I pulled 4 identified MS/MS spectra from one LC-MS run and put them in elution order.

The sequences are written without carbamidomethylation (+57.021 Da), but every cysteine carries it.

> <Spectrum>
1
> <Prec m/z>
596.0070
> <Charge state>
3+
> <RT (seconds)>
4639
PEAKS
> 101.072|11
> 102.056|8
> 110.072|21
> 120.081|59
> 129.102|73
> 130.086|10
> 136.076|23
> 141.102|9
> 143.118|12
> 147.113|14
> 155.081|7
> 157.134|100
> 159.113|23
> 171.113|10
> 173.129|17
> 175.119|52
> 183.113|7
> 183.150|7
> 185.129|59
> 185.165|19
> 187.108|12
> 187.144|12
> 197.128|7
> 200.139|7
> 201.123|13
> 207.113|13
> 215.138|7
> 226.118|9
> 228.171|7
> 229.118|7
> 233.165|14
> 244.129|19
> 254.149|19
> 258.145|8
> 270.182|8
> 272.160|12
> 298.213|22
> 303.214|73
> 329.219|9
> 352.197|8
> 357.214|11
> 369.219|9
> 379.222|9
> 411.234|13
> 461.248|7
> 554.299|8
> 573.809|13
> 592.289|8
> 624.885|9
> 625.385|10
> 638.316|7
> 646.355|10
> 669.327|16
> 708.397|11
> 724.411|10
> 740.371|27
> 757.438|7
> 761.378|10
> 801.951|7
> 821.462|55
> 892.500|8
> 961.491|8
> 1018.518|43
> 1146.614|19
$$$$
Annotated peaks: 175.119: y1+ | 303.214: y2+ | 646.355: y5+ | 761.378: y6+ | 961.491: y8+ | 1018.518: y9+ | 1146.614: y10+ | 573.809: y10++ | 708.397: y13++ | 185.129: b2+ | 272.160: b3+ | 254.149: b3-H2O+ | 157.134: a2+ | 226.118: int. SVG-H2O | 244.129: int. SVG | 258.145: int. GSI | 270.182: int. VGL | 357.214: int. LSVG | 102.056: imm E
ID: ALSVGLVKGSIDEVDKR, probability 99%
Theoretical neutral mass: 1784.9996 Da | Matched intensity: 42% | Protein's organism: Homo sapiens | Residues whose order the peaks leave open: A1-L2, G5-V7, S10-I11, E13-D15

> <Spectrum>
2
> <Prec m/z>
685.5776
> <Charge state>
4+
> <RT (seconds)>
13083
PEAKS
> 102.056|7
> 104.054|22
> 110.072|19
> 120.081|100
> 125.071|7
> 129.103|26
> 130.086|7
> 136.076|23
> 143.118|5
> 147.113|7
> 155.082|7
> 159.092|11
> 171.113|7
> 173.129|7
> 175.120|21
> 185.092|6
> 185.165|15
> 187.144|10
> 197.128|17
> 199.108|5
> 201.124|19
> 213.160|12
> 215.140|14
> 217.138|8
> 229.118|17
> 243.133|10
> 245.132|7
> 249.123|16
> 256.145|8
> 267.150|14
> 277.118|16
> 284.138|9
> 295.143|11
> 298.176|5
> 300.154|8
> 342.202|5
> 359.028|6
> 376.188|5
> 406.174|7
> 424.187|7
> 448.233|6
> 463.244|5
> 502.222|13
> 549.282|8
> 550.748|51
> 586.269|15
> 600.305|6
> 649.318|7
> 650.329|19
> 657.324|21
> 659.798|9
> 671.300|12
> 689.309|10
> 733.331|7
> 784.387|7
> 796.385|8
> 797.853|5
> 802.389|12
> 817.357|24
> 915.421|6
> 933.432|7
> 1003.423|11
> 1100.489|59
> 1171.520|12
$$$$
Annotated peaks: 175.120: y1+ | 463.244: y3+ | 600.305: y4+ | 657.324: y5+ | 817.357: y6+ | 1003.423: y7+ | 502.222: y7++ | 1100.489: y8+ | 550.748: y8++ | 1171.520: y9+ | 586.269: y9++ | 659.798: y10++ | 733.331: y11++ | 797.853: y12++ | 201.124: b2+ | 689.309: b8+ | 802.389: b9+ | 933.432: b10+ | 671.300: b8-H2O+ | 784.387: b9-H2O+ | 915.421: b10-H2O+ | 173.129: a2+ | 143.118: int. GL-CO | 171.113: int. GL | 185.165: int. LV-CO | 213.160: int. LV | 217.138: int. LM-CO | 229.118: int. VE | 245.132: int. LM | 249.123: int. EF-CO | 256.145: int. PW-CO | 267.150: int. FF-CO | 277.118: int. EF | 284.138: int. PW | 295.143: int. FF | 342.202: int. LVE | 376.188: int. VEF | 406.174: int. EFF-H2O | 424.187: int. EFF | 102.056: imm E | 104.054: imm M | 110.072: imm H | 120.081: imm F | 159.092: imm W
ID: ISDTGSAGLMLVEFFAPWCGHCKR, probability 99%
Theoretical neutral mass: 2738.2767 Da | Matched intensity: 77% | Protein's organism: Homo sapiens | Residues whose order the peaks leave open: I1-S2, D3-G8, L11-V12, C22-K23

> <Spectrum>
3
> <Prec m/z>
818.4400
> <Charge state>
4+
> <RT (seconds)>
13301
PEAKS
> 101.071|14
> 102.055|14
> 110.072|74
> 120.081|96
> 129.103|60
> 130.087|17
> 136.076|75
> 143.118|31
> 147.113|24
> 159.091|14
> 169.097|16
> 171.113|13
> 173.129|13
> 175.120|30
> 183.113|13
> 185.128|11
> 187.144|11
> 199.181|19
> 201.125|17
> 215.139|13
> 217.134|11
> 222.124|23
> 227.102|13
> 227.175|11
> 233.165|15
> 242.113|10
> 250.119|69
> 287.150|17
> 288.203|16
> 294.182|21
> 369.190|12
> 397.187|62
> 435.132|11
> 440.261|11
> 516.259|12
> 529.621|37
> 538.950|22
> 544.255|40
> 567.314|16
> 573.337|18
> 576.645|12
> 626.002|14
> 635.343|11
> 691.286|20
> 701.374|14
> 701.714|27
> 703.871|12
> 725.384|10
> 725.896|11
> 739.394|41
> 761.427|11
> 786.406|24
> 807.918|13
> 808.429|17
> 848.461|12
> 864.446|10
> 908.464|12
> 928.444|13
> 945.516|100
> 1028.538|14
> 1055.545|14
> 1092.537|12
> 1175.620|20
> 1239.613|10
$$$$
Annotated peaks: 147.113: y1+ | 294.182: y2+ | 908.464: y8+ | 1055.545: y9+ | 635.343: b10++ | 703.871: b11++ | 739.394: b12++ | 807.918: b13++ | 538.950: b13+++ | 576.645: b14+++ | 701.374: b17+++ | 129.103: y1-H2O+ | 130.087: y1-NH3+ | 287.150: b2-NH3+ | 110.072: imm H | 120.081: imm F | 701.714: b17+++ M+1
ID: FRPTLVFRDHHAHLFLNIFSDILADFK with an M+1 precursor, probability 85%; alternatively FRPTLVFRDHHAHLFLN[+0.9840]IFSDILADFK, probability 5%
Theoretical neutral mass: 3268.7298 Da | Matched intensity: 33% | Protein's organism: Homo sapiens | Residues whose order the peaks leave open: F1-H10, F15-N17, S20-D25

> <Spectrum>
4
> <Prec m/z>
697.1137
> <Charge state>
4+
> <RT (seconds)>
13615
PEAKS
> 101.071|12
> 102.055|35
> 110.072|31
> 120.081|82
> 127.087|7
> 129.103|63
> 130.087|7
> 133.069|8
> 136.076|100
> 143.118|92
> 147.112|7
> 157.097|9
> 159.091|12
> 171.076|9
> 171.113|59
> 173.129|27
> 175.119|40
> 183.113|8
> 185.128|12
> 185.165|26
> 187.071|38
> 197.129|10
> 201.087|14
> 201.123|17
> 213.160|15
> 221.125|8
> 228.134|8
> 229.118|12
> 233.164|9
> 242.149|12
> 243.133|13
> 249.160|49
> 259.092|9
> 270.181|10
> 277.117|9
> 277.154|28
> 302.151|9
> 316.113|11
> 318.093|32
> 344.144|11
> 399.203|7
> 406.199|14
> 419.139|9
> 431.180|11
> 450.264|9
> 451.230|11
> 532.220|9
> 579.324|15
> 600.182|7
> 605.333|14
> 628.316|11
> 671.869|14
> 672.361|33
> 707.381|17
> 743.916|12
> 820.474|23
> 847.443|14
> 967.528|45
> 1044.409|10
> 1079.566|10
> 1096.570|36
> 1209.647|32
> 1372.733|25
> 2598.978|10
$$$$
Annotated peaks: 175.119: y1+ | 451.230: y3+ | 579.324: y4+ | 707.381: y5+ | 820.474: y6+ | 967.528: y7+ | 1096.570: y8+ | 1209.647: y9+ | 605.333: y9++ | 1372.733: y10+ | 171.113: b2+ | 270.181: b3+ | 1079.566: y8-NH3+ | 143.118: a2+ | 129.103: int. VG-CO | 157.097: int. VG | 185.128: int. AL | 187.071: int. GE | 201.087: int. EA | 201.123: int. DL-CO | 229.118: int. DL | 242.149: int. LQ | 243.133: int. LE | 249.160: int. LY-CO | 259.092: int. EE | 277.117: int. EF | 277.154: int. LY | 316.113: int. GEE | 318.093: int. SDD | 344.144: int. DDL | 406.199: int. YLE | 419.139: int. TSDD | 431.180: int. SDDL | 101.071: imm Q | 102.055: imm E | 120.081: imm F | 136.076: imm Y
ID: AVVGEEALTSDDLLYLEFLQKFER, probability 90%
Theoretical neutral mass: 2784.4222 Da | Matched intensity: 75% | Protein's organism: Homo sapiens | Residues whose order the peaks leave open: A1-V2, G4-L14, F22-E23

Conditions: The sample originates from Homo sapiens. Experimental condition: strain: ZR-75-1; material: cultured breast cancer cells; health: breast carcinoma cell line; method: label-free LC-MS/MS, Q Exactive. Peptides were generated by digestion with trypsin. Peptides were fragmented with HCD.